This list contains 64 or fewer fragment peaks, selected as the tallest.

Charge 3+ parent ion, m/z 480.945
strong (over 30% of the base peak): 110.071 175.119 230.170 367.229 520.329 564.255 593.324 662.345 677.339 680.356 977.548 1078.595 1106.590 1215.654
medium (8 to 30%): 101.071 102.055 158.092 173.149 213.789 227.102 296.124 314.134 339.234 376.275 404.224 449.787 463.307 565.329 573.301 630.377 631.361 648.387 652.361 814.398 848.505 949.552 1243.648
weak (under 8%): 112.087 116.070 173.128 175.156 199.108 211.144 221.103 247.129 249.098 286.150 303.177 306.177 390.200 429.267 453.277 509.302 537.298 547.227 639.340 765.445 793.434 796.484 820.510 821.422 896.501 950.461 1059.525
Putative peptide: (tmt)-HPESIQGSK(tmt)
Estimated probability: 99%
Other candidates: none
PTMs: a TMT 6/10/11-plex tag on the N-terminus and a TMT 6/10/11-plex tag on K9
Molecular formula: C57[13C]8H107N15[15N]2O19
Bond coverage: 8 of 8
Observed mass: 1439.813 Da
Residues the ladder does not order: none
Explained peaks:
ion	m/z
immonium H	110.071
b1	367.229
whole tag	230.170
y3	520.329
y7	977.548
b4-H2O	662.345
b4	680.356
b3	593.324
a3	565.329
y1	376.275
y6	848.505
y4-NH3	631.361
y4	648.387
y4-H2O	630.377
PES internal	314.134
immonium Q	101.071
y2	463.307
a1	339.234
a4	652.361
PE internal	227.102
PES-H2O internal	296.124
immonium E	102.055
a5	765.445
PE-CO internal	199.108
b5	793.434

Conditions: The sample analysed here came from Homo sapiens. Experimental condition: material: esophageal biopsy; multiplexed: Barrett's esophagus, paired adjacent normal and non-Barrett's control biopsies. Protein cleavage by trypsin. Source instrument: Q Exactive HF-X. The peak lists were processed by MaxQuant, which moves fragments of known charge to their 1+ m/z.